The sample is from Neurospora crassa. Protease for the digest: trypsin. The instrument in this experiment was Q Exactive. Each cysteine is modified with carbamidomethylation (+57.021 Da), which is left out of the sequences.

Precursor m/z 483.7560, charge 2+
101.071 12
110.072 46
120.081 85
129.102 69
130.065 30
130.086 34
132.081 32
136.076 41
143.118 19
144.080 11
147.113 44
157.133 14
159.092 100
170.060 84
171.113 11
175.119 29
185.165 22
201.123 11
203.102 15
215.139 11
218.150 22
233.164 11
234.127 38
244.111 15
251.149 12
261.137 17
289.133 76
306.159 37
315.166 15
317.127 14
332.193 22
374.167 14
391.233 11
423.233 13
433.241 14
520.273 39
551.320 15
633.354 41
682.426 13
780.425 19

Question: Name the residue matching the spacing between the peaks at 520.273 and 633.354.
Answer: gap=113.081; residue=leucine or isoleucine (L/I); residue mass=113.084

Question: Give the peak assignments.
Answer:
m/z 159.092: imm(W)
m/z 120.081: imm(F)
m/z 129.102: y1-H2O
m/z 147.113: y1
m/z 633.354: y6
m/z 520.273: y5
m/z 306.159: a2
m/z 130.086: y1-NH3
m/z 332.193: y3
m/z 218.150: y2
m/z 780.425: y7
m/z 315.166: y3-NH3
m/z 433.241: y4
m/z 374.167: int. STNA
m/z 201.123: y2-NH3

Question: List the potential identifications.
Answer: WFLSTNAK (0.99)

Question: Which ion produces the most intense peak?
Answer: Ion imm(W) is the peak at m/z 159.092: the immonium ion of tryptophan.